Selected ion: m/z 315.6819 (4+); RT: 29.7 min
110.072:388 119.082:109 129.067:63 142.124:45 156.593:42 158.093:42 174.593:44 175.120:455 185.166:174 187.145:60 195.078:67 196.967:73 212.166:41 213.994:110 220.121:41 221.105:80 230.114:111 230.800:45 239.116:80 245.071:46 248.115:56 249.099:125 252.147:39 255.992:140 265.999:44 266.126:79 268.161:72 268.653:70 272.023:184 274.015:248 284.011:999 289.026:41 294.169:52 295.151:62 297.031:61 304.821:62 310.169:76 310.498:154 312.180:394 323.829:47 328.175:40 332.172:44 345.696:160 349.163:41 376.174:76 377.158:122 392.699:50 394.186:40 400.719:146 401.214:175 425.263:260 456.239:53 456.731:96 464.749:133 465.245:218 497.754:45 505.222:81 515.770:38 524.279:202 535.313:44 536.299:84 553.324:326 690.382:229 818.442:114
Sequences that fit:
1. VITQQHQIHR, 0.99
Explained intensity: 48% | Protein match: Nuclear receptor coactivator 5 (NCOA5, Q9HCD5) | Position in protein: 255-264 | Taxon: Homo sapiens | Observed mass: 1258.698 Da
Fragment ions: 175.120 [y1]; 312.180 [y2]; 156.593 [y2^2]; 425.263 [y3]; 553.324 [y4]; 690.382 [y5]; 345.696 [y5^2]; 230.800 [y5^3]; 818.442 [y6]; 524.279 [y8^2]; 158.093 [y1-17]; 294.169 [y2-18]; 295.151 [y2-17]; 535.313 [y4-18]; 536.299 [y4-17]; 268.653 [y4-17^2]; 401.214 [y6-17^2]; 465.245 [y7-17^2]; 515.770 [y8-17^2]; 185.166 [a2]; 230.114 [internal-TQ]; 266.126 [internal-QH]; 394.186 [internal-QQH]; 110.072 [imm. H]

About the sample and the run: The sample was obtained from Homo sapiens. Fragmentation technique: HCD.